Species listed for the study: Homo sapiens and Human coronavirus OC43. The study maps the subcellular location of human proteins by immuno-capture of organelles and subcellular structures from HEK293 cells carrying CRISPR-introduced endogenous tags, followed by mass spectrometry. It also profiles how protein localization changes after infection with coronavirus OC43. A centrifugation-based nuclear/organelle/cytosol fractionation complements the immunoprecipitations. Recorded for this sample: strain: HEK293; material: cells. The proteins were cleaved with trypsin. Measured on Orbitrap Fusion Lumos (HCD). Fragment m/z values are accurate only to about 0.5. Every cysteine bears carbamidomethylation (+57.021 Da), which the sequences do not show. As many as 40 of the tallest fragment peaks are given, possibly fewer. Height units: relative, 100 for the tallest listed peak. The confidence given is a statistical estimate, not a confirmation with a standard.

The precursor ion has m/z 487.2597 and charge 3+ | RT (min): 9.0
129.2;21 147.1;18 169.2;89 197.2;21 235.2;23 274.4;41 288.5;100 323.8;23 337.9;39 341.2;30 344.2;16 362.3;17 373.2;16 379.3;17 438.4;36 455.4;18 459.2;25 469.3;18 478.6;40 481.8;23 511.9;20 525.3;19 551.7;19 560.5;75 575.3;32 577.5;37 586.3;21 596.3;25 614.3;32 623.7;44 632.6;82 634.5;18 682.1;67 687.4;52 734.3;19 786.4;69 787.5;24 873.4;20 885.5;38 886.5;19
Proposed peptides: {"PVGSPHVVTSHQSK": "confident"}
Mass error: -0.4 ppm
Explained intensity: 62%
Measured neutral mass: 1458.757 Da
Residues whose order the peaks leave open: G3-S4, S10-H11, Q12-S13
Identified fragments: 129.2 is y1-18; 147.1 is y1; 169.2 is a2; 197.2 is b2; 288.5 is b6^2; 337.9 is b7^2; 341.2 is b4; 344.2 is y3-18 or y6^2; 362.3 is y3; 511.9 is y9^2; 560.5 is y10^2; 575.3 is b6; 586.3 is y5; 632.6 is y12^2; 682.1 is y13^2; 687.4 is y6; 786.4 is y7; 787.5 is y7 isotope; 885.5 is y8; 886.5 is y8 isotope